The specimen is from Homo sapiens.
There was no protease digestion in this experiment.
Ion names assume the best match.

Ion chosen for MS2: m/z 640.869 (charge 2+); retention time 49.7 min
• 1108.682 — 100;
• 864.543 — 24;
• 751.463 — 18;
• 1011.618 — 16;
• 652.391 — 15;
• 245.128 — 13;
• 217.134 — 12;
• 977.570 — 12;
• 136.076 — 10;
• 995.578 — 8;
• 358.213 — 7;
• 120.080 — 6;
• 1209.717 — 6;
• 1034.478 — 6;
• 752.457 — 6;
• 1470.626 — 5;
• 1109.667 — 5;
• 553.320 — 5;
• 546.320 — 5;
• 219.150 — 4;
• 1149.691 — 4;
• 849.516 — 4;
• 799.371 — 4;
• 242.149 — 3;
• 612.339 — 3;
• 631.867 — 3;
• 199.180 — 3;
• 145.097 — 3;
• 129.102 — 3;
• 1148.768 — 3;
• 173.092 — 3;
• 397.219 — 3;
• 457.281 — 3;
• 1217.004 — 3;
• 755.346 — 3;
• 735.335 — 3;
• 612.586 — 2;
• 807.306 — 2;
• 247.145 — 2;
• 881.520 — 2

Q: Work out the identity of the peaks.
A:
- 120.080: imm F
- 145.097: a2+
- 173.092: b2+
- 217.134: PF-CO internal
- 242.149: a3+
- 245.128: PF internal
- 358.213: PFL internal
- 397.219: y3+
- 457.281: PFLV internal
- 546.320: y9-NH3++
- 553.320: y4+
- 631.867: precursor-H2O++
- 652.391: y5+
- 751.463: y6+
- 864.543: y7+
- 1011.618: y8+
- 1108.682: y9+
- 1209.717: y10+

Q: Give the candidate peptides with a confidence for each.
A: ATPFLVVRHQL (99%)

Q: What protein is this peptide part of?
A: Cytochrome c oxidase subunit 7C, mitochondrial (COX7C, P15954), residues 50 to 60.